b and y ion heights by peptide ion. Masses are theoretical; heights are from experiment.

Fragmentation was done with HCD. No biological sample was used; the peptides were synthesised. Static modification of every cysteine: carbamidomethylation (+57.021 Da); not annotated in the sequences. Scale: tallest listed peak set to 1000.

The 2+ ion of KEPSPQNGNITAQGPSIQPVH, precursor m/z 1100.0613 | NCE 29
<peaks>
* 156.077[596] y1
* 255.145[64] y2
* 258.145[21] b2
* 352.198[1000] y3
* 442.230[149] b4
* 480.257[128] y4
* 593.341[21] y5
* 667.341[43] b6
* 777.425[106] y7
* 781.384[43] b7
* 803.895[21] b16 2+
* 834.447[277] y8
* 838.405[21] b8
* 860.437[21] b17 2+
* 879.450[319] y17 2+
* 922.966[43] y18 2+
* 924.466[106] b18 2+
* 952.448[43] b9
* 962.505[85] y9
* 971.492[681] y19 2+
* 972.992[21] b19 2+
* 1022.527[64] b20 2+
* 1033.542[106] y10
* 1036.014[64] y20 2+
* 1065.532[85] b10
* 1134.590[170] y11
* 1166.580[43] b11
* 1237.617[64] b12
* 1247.674[43] y12
* 1365.676[64] b13
* 1418.739[43] y14
* 1422.697[43] b14
</peaks>

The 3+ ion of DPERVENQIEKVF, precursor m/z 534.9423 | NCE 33
<peaks>
* 166.086[1000] y1
* 197.128[60] y3 2+
* 213.087[140] b2
* 249.619[70] b4 2+
* 265.155[160] y2
* 299.153[30] b5 2+
* 318.192[40] y5 2+
* 342.130[40] b3
* 363.674[140] b6 2+
* 393.250[190] y3
* 420.696[240] b7 2+
* 484.725[190] b8 2+
* 498.231[160] b4
* 522.292[430] y4
* 597.299[160] b5
* 631.349[40] y10 2+
* 635.376[190] y5
* 695.870[70] y11 2+
* 719.370[50] b12 2+
* 726.342[240] b6
* 744.396[90] y12 2+
* 763.435[20] y6
* 840.385[170] b7
* 968.443[170] b8
* 1081.527[20] b9
* 1210.570[50] b10
</peaks>

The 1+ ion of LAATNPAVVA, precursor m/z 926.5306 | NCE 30
<peaks>
* 185.128[230] b2
* 256.166[200] b3
* 357.213[100] b4
* 456.282[1000] y5
* 471.256[300] b5
* 568.309[160] b6
* 570.325[100] y6
* 639.346[320] b7
* 738.414[420] b8
* 837.483[110] b9
</peaks>

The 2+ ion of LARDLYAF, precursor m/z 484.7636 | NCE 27
<peaks>
* 166.086[890] y1
* 237.123[390] y2
* 341.230[20] b3
* 366.706[30] b6 2+
* 402.224[20] b7 2+
* 456.257[40] b4
* 569.341[180] b5
* 732.404[840] b6
* 784.399[30] y6
* 803.441[1000] b7
* 855.436[30] y7
</peaks>

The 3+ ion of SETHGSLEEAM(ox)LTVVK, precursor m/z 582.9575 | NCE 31
<peaks>
* 147.113[1000] y1
* 173.128[140] y3 2+
* 217.082[170] b2
* 246.181[410] y2
* 345.250[280] y3
* 353.712[70] y6 2+
* 389.231[150] y7 2+
* 421.188[140] b8 2+
* 446.297[630] y4
* 455.188[120] b4
* 485.709[210] b9 2+
* 512.210[250] b5
* 521.228[170] b10 2+
* 559.381[890] y5
* 594.745[110] b11 2+
* 599.242[570] b6
* 701.811[90] b13 2+
* 706.417[780] y6
* 712.326[620] b7
* 777.454[540] y7
* 841.369[720] b8
* 906.496[400] y8
* 970.411[610] b9
* 1035.539[50] y9
* 1041.448[280] b10
* 1188.484[110] b11
</peaks>

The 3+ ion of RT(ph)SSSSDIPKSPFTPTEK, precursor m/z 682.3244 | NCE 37
<peaks>
* 147.113[330] y1
* 276.155[110] y2
* 338.122[140] b2
* 377.203[60] y3
* 410.216[40] y7 2+
* 474.256[530] y4
* 512.186[40] b4
* 566.306[70] y10 2+
* 575.304[180] y5
* 613.774[70] b11 2+
* 722.372[130] y6
* 801.277[1000] b7
* 819.425[540] y7
* 906.457[490] y8
* 914.362[290] b8
* 1034.552[150] y9
* 1131.604[230] y10
</peaks>

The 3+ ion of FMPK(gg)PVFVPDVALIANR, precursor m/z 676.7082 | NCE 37
<peaks>
* 175.119[150] y1
* 279.116[80] b2
* 289.162[50] y2
* 360.199[160] y3
* 473.283[300] y4
* 484.780[50] y9 2+
* 586.367[340] y5
* 618.307[30] b4
* 657.404[450] y6
* 756.473[430] y7
* 814.428[40] b6
* 871.500[300] y8
* 961.496[70] b7
* 968.552[1000] y9
* 1060.565[80] b8
* 1067.621[60] y10
* 1214.689[50] y11
* 1410.810[210] y13
</peaks>

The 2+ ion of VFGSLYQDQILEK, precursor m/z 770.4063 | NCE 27
<peaks>
* 147.113[180] y1
* 247.144[690] b2
* 276.155[250] y2
* 304.166[270] b3
* 389.239[370] y3
* 391.198[210] b4
* 502.324[130] y4
* 504.282[130] b5
* 518.769[90] y8 2+
* 575.311[50] y9 2+
* 618.827[30] y10 2+
* 630.382[150] y5
* 647.338[70] y11 2+
* 667.345[50] b6
* 720.872[250] y12 2+
* 745.409[340] y6
* 795.404[30] b7
* 873.468[520] y7
* 910.430[20] b8
* 1036.531[1000] y8
* 1038.489[30] b9
* 1149.615[290] y9
* 1151.573[40] b10
* 1236.647[160] y10
* 1264.657[10] b11
* 1293.668[850] y11
* 1393.700[10] b12
* 1440.737[50] y12
</peaks>

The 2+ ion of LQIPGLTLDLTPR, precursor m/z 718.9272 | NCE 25
<peaks>
* 242.150[750] b2
* 272.172[60] y2
* 355.234[290] b3
* 373.219[20] y3
* 486.303[20] y4
* 541.814[450] y10 2+
* 598.356[260] y11 2+
* 601.330[20] y5
* 622.392[40] b6
* 714.414[20] y6
* 815.462[70] y7
* 928.546[10] y8
* 985.568[40] y9
* 1082.620[1000] y10
* 1195.704[120] y11
</peaks>

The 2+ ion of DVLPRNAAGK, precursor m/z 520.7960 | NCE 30
<peaks>
* 147.113[230] y1
* 204.134[270] y2
* 215.103[560] b2
* 275.171[100] y3
* 328.187[100] b3
* 357.206[370] y7 2+
* 413.748[550] y8 2+
* 463.283[360] y9 2+
* 695.383[120] b6
* 713.405[1000] y7
* 766.421[90] b7
* 826.489[250] y8
* 837.458[330] b8
* 894.479[200] b9
</peaks>

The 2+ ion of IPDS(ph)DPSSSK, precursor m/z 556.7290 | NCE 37
<peaks>
* 147.113[150] y1
* 211.144[20] b2
* 234.145[120] y2
* 321.177[120] y3
* 326.171[20] b3
* 408.209[70] y4
* 500.187[710] y9 2+
* 505.262[1000] y5
* 608.196[40] b5
* 620.289[80] y6
* 999.367[80] y9
</peaks>